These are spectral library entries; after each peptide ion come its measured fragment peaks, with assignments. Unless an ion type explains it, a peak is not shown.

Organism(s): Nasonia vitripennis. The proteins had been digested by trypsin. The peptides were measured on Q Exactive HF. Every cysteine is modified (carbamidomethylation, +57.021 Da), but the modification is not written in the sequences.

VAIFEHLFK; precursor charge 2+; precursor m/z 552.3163
84.045	3	immonium E-H2O
84.081	9	immonium K-NH3
86.097	100	immonium L/I
102.055	5	immonium E
110.071	7	immonium H
120.081	32	immonium F
129.102	23	y1-H2O
130.086	7	y1-NH3
143.118	35	a2
147.112	16	y1
157.133	15	int AI-CO
171.112	36	b2
185.128	6	int AI
233.164	15	int IF-CO
251.149	5	int HL
261.158	4	int IF
284.195	5	b3
294.180	9	y2
380.193	3	int EHL
398.216	2	int HLF
407.266	5	y3
410.720	4	y6++
414.175	10	int FEH
467.261	10	y7++
502.780	5	y8++
527.259	15	int IFEH
544.323	12	y4
673.368	11	y5
697.367	3	b6
820.433	40	y6
933.517	17	y7
1004.556	9	y8
Confidence: confident, 99%

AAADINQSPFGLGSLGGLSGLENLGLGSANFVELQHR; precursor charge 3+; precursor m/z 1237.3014
258.108	7	int AAD
312.177	16	y2
329.145	49	b4
330.142	12	int NQS
371.194	10	int ELQ
440.238	15	y3
442.229	19	b5
553.321	20	y4
556.271	11	b6
629.314	12	y11++
667.304	11	b7-NH3
682.363	27	y5
684.329	19	b7
714.373	12	y13++
753.350	9	b8-H2O
754.339	18	b8-NH3
771.362	25	b8
781.433	17	y6
928.499	13	y7
1021.029	10	y19++
1042.545	22	y8
1113.578	15	y9
1134.587	15	y22++
1185.588	11	b12
1200.613	16	y10
1234.656	10	y24++
1254.645	9	y25-NH3++
1257.632	52	y11
1263.159	33	y25++
1319.690	9	y26++
1348.225	17	y27++
1370.707	13	y12
1421.763	8	y28++
1427.735	56	y13
1461.263	7	y29-H2O++
1461.754	23	y29-NH3++
1470.266	100	y29++
1513.783	45	y30++
1540.812	13	y14
1569.296	18	y31-NH3++
1577.794	8	y31++
1626.313	9	y32-NH3++
1634.818	23	y32++
1654.855	19	y15
1783.912	14	y16
1954.026	8	y18
2041.049	11	y19
Confidence: confident, 99%

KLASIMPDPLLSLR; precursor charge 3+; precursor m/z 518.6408
175.118	17	y1
288.202	6	y2
349.730	37	y6++
375.235	22	y3
455.770	6	y8++
485.345	7	a5
488.318	61	y4
495.329	11	b5-H2O
513.341	30	b5
601.399	27	y5
616.387	7	a6
644.380	30	b6
698.453	100	y6
813.481	9	y7
856.458	26	b8
910.533	17	y8
Confidence: confident, 99%

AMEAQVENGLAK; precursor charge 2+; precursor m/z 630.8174
101.072	12	immonium Q
102.056	9	immonium E
104.053	8	immonium M
129.102	100	y1-H2O
130.086	16	y1-NH3
147.113	32	y1
175.091	27	a2
201.124	5	y2-NH3
203.084	19	b2
218.150	4	y2
332.129	11	b3
502.302	5	y5
730.417	13	y7
841.450	10	y8-NH3
858.476	5	y8
929.503	13	y9
1058.560	12	y10
Confidence: confident, 99%

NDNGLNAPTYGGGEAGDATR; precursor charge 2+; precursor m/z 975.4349
175.118	3	y1
230.077	5	b2
285.154	4	int NGL
327.094	2	b3-NH3
344.119	2	b3
347.203	10	y3
384.115	3	b4-NH3
401.141	11	b4
486.230	5	a5
497.197	4	b5-NH3
514.221	4	b5
519.252	4	y5
590.287	8	y6
611.236	4	b6-NH3
626.285	5	y13++
628.269	3	b6
681.294	4	b7-H2O
682.278	14	b7-NH3
699.304	12	b7
719.323	2	y7
776.348	4	y8
833.371	6	y9
890.395	23	y10
1053.457	9	y11
1154.506	6	y12
1233.545	4	y13-H2O
1251.559	100	y13
1322.594	24	y14
1436.638	24	y15
1549.719	3	y16
1606.734	3	y17
Confidence: confident, 99%